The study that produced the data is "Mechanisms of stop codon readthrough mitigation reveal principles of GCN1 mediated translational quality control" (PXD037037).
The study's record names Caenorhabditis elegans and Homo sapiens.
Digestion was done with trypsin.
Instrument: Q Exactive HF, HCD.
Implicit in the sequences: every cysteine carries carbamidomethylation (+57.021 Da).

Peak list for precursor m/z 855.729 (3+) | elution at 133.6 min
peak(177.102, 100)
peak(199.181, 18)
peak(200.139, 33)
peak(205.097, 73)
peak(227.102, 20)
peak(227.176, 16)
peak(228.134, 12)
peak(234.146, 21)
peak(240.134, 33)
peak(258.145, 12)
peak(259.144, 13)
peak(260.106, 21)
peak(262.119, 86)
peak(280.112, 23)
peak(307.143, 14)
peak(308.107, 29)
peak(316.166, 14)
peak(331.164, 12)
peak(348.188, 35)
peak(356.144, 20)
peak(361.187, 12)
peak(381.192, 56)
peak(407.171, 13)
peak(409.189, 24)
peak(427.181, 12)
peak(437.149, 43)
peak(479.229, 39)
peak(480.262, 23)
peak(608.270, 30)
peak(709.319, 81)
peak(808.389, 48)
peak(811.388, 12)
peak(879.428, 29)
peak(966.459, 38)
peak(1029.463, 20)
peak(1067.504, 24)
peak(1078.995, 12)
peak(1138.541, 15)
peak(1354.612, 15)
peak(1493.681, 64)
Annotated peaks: y2 +SK at 234.146, y3 +N at 348.188, y4 +M at 479.229, y5 +E at 608.270, y6 +T at 709.319, y7 +V at 808.389, y8 +A at 879.428, y9 +S at 966.459, y10 +T at 1067.504, y11 +A at 1138.541, y14 +PEE at 1493.681, y15++ +K at 811.388, y18++ +CFE at 1029.463, y19++ +V at 1078.995, b2 +GF at 205.097, b3 +G at 262.119, b4 +F at 409.189, y3-NH3 at 331.164, a2 at 177.102, a4 at 381.192, int(PE) at 227.102, int(EK-H2O) at 240.134, int(EK) at 258.145, int(VC) at 260.106, int(CF-CO) at 280.112, int(CF) at 308.107, int(PEE) at 356.144, int(PEEA) at 427.181, int(CFE) at 437.149
Matches: {"GFGFVCFEKPEEATSAVTEMNSK": "99%"}
PTMs: only the fixed ones
Explained intensity: 85%
Bond coverage: 16 of 22
Precursor neutral mass: 2564.165 Da